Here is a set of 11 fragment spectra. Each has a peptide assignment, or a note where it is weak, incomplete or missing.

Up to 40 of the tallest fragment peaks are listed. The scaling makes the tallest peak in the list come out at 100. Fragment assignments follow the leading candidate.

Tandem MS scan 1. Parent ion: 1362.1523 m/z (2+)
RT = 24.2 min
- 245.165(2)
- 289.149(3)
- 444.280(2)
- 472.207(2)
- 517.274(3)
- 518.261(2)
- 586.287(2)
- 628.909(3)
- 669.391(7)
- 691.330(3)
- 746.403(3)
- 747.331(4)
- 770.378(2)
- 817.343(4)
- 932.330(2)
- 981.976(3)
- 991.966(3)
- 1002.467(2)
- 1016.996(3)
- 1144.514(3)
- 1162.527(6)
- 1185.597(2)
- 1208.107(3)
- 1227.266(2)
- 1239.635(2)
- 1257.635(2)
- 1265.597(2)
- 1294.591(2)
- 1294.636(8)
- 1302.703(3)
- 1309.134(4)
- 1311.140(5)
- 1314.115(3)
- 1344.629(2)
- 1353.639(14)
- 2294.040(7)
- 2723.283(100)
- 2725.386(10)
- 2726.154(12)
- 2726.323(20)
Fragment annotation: 289.149 a3; 444.280 y4; 586.287 b6-18; 669.391 y6; 691.330 b7; 770.378 b8-18; 1016.996 y20^2; 1144.514 b12-18; 1162.527 b12; 1294.591 y12; 1353.639 precursor-17^2; 2294.040 y23; 2723.283 precursor
Best match: (+57.02)-TASISSSPSEGTPAVGSYGC(+57.02)TPQSLPK
Conf.: less likely, 35%
Measured neutral mass: 2722.290 Da

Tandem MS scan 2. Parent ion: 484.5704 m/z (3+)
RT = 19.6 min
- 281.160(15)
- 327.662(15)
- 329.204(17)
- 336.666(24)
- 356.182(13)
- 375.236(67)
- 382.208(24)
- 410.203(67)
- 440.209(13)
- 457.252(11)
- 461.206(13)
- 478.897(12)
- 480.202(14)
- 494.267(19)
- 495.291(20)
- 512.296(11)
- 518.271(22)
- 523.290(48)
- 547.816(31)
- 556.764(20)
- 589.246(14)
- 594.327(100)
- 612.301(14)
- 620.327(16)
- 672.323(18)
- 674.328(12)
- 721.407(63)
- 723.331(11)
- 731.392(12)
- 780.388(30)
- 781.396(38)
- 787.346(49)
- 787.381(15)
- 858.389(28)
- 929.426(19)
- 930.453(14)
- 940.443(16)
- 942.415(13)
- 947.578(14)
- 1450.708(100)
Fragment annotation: 281.160 b3-18; 327.662 y5-18^2; 336.666 y5^2; 375.236 y3; 382.208 a4; 410.203 b4; 478.897 precursor-17^3; 495.291 a5; 512.296 y4; 523.290 b5; 594.327 b6; 672.323 y5; 780.388 b8; 787.346 y6; 858.389 y7; 929.426 y8
Best match: QGLE(-18.01)LAADC(+57.02)HLSR
Conf.: more likely than not, 80%
Measured neutral mass: 1450.689 Da

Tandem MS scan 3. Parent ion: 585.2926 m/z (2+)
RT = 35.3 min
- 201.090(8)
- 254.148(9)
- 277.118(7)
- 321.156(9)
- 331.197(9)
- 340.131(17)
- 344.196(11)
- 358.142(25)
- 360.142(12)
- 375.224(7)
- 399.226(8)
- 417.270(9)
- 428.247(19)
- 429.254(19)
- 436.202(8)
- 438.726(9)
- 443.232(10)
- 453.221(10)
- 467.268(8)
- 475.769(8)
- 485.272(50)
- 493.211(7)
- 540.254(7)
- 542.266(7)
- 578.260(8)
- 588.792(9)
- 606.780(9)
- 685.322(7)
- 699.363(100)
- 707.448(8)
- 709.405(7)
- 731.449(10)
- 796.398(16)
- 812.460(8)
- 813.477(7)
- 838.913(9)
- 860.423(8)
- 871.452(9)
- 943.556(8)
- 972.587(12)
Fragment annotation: 254.148 int(VGP); 331.197 y3; 340.131 b3-18; 358.142 b3; 428.247 y4; 453.221 b4-18; 485.272 y5; 685.322 b6; 699.363 y7; 812.460 y8
Best match: C(+39.99)LTIDVGPPSK
Conf.: more likely than not, 70%
Measured neutral mass: 1168.571 Da

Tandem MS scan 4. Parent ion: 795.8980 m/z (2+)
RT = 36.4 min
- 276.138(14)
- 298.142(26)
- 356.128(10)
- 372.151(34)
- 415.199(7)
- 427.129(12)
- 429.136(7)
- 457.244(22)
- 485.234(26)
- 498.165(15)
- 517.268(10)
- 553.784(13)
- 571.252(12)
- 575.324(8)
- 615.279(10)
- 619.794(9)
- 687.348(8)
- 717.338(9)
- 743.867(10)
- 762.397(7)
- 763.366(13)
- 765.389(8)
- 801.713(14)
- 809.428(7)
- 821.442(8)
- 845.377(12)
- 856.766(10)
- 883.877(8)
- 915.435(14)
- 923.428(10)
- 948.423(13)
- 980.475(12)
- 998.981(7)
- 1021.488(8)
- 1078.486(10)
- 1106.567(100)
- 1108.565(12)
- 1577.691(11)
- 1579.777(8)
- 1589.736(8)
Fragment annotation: 298.142 int(PAE); 372.151 b4; 485.234 b5; 553.784 y9^2; 575.324 y4; 809.428 y6; 1106.567 y9
Best match: (+57.02)-GEAGIPAEFSIWTR
Conf.: less likely, 35%
Measured neutral mass: 1589.781 Da

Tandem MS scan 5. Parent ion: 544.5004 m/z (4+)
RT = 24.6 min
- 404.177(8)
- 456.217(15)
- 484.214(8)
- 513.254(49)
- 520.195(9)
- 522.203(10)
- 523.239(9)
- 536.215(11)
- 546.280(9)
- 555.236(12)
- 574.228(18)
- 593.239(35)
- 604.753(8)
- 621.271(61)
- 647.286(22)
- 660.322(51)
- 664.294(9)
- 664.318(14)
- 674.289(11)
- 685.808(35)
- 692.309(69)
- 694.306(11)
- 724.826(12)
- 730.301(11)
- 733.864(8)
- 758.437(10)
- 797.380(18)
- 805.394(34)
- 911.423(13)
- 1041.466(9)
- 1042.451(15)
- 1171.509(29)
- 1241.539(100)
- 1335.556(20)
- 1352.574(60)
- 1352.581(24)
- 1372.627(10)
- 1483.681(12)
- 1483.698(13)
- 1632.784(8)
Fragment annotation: 456.217 y7^2; 513.254 y4; 621.271 b6; 660.322 y5; 664.318 a7; 685.808 y11^2; 692.309 b7; 797.380 y6; 805.394 b8; 911.423 y7; 1171.509 y9; 1352.581 y11-18; 1483.681 y12
Best match: VGT(-18.01)MSYALQAEMNHFHSNR
Conf.: about even, 50%
Alternative assignments: VGTMS(-18.01)YALQAEMNHFHSNR [less likely, 35%]
Measured neutral mass: 2173.972 Da

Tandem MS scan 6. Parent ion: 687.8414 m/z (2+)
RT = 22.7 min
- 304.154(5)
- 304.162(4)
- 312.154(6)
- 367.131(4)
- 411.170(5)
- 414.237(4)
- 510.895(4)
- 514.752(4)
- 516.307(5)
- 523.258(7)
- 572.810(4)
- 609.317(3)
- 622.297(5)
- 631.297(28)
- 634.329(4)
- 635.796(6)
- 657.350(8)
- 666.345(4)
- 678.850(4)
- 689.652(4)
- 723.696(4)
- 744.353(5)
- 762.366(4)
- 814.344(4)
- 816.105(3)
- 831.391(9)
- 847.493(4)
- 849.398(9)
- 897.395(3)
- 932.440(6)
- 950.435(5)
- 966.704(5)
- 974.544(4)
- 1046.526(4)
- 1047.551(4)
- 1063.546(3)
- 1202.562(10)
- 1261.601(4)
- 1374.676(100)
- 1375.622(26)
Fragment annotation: no assignments
Best match: no peptide assigned
Measured neutral mass: 1373.668 Da

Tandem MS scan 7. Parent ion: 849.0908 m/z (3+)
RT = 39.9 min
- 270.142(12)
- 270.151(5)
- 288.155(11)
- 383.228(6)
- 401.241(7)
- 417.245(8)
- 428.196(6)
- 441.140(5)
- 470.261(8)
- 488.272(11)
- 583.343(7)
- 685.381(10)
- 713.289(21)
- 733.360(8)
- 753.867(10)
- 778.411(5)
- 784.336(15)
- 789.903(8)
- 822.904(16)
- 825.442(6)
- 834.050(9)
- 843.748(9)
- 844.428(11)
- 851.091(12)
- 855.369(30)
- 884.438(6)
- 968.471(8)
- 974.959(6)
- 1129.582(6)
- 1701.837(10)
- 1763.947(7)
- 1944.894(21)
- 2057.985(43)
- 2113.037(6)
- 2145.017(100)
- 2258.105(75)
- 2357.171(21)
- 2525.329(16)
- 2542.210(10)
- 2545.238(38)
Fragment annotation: 270.142 b3-18; 288.155 b3; 383.228 b4-18; 401.241 b4; 470.261 b5-18; 488.272 b5; 583.343 b6-18; 713.289 y6; 753.867 y14^2; 784.336 y7; 855.369 y8; 1944.894 y17; 2057.985 y18; 2145.017 y19; 2258.105 y20; 2357.171 y21; 2545.238 precursor
Best match: STVLSLDWHPNN(+0.98)VLLAAGSC(+57.02)DFK
Conf.: about even, 55%
Alternative assignments: STVLSLDWHPN(+0.98)NVLLAAGSC(+57.02)DFK [less likely, 30%]
Measured neutral mass: 2544.251 Da

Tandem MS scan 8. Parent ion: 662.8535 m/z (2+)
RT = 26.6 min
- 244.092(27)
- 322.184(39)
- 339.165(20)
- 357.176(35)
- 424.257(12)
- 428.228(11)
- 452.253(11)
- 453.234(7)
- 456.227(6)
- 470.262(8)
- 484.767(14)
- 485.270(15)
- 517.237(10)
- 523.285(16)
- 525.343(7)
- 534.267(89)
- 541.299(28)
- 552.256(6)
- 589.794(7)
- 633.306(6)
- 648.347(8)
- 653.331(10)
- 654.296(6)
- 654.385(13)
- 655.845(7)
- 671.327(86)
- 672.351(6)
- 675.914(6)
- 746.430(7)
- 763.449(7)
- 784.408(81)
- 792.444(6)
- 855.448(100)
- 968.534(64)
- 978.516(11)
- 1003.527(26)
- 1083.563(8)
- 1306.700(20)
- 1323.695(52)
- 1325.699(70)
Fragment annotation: no assignments
Best match: unknown
Measured neutral mass: 1323.692 Da

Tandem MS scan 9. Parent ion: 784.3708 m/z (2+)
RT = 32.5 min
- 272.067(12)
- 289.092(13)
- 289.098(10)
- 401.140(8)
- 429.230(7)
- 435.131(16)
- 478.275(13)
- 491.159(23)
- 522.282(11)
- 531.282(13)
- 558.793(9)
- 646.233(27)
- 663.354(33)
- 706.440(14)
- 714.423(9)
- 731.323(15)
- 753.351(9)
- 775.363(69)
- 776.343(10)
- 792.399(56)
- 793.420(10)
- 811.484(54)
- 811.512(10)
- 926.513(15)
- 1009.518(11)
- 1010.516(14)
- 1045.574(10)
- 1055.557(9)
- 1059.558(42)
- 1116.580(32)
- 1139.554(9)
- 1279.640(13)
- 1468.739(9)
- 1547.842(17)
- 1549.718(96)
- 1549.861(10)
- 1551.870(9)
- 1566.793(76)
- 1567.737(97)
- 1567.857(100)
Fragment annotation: 272.067 b2-17; 289.098 b2; 435.131 b3-17; 478.275 y4; 558.793 y11^2; 646.233 b6-17; 663.354 y6; 775.363 precursor-18^2; 776.343 b7; 792.399 y7; 1059.558 y10; 1116.580 y11; 1279.640 y12; 1567.737 precursor
Best match: QC(+57.02)YGPGIEGQGVFR
Conf.: highly likely, 90%
Modifications: carbamidomethylation on C2; Formula: C68H102N20O21S; Protein match: Filamin-A (Flna, Q8BTM8); Residues: 1259-1272; Measured neutral mass: 1566.727 Da; Stretches of unproven order: Q1-C2, P5-I7, G9-Q10, G11-R14

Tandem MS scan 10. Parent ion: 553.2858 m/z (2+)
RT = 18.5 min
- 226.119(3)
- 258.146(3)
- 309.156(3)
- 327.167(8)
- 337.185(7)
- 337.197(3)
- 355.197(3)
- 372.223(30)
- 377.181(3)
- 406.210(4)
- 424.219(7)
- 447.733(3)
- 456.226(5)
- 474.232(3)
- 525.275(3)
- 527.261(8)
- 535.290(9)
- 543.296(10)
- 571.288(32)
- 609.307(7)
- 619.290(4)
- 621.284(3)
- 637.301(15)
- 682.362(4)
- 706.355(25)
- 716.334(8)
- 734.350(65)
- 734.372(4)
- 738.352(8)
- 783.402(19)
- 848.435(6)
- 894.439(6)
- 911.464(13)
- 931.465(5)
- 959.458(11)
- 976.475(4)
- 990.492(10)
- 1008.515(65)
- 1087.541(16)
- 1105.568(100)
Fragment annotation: 226.119 int(PQ); 258.146 y2-17; 309.156 int(PQT-18); 327.167 int(PQT); 355.197 y3-17; 372.223 y3; 377.181 int(QTF); 406.210 b4-18; 424.219 b4; 474.232 int(PQTF); 535.290 y4; 543.296 a5; 571.288 b5; 637.301 int(PQTFY); 682.362 y5; 706.355 a6; 716.334 b6-18; 734.350 b6; 783.402 y6; 894.439 y7-17; 911.464 y7; 931.465 a8; 959.458 b8; 990.492 y8-18; 1008.515 y8; 1105.568 precursor
Best match: PPQTFYPQK
Conf.: almost certain, 99%
Modifications: none; Formula: C53H76N12O14; Protein match: Tight junction protein 1 (Tjp1, P39447); Residues: 1491-1499; Measured neutral mass: 1104.557 Da; Stretches of unproven order: P7-Q8

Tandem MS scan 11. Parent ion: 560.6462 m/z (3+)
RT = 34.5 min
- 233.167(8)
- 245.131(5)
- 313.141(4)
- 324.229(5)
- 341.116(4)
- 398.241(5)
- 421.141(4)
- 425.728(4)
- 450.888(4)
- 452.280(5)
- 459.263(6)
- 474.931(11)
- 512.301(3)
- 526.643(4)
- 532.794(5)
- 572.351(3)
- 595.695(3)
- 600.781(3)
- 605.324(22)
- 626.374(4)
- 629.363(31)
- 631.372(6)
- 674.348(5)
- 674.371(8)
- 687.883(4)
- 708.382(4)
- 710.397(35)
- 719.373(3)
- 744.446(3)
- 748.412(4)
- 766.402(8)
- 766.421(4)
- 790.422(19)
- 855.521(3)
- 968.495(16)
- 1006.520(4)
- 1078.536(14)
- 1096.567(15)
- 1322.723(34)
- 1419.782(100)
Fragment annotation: 233.167 a2; 324.229 int(PLI); 605.324 y11^2; 629.363 y6; 710.397 b13^2; 748.412 y7-18; 766.421 y7; 968.495 y9; 1078.536 y10-18; 1096.567 y10; 1322.723 y12; 1419.782 b13
Best match: LFPLIQAMHPSLAGK(+57.02)
Conf.: less likely, 20%
Alternative assignments: LFPLIQAMH(+57.02)PSLAGK [less likely, 15%]
Measured neutral mass: 1678.917 Da

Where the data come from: The sample originates from Mus musculus. Experimental condition: material: bone marrow myeloma cells; treatment: immunoprecipitation with anti-YBX1 antibody; extract: YBX1 immunoprecipitate, in-gel trypsin digest. Proteolysis was carried out with trypsin. Data were collected with CID fragmentation on Q Exactive HF.